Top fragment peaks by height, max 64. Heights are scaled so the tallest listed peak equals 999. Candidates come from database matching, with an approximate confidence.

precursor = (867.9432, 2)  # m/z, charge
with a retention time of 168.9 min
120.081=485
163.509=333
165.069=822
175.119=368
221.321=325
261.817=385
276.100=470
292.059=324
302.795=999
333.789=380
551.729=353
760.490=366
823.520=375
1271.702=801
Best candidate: M[+15.9949]QTSPLLESLMEALR, 60%
Fragment annotation: y1 at 175.12, y11 at 1271.70, b2 at 276.10

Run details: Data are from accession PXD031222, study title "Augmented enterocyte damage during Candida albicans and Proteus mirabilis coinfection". The study covers Candida albicans and Proteus mirabilis HI4320. Conditions of this sample: strain: HI4320; medium: KBM cell culture medium; treatment: none (unconditioned medium); time: 5 h. Digestion was done with trypsin. The experiment used Q Exactive HF as its mass spectrometer.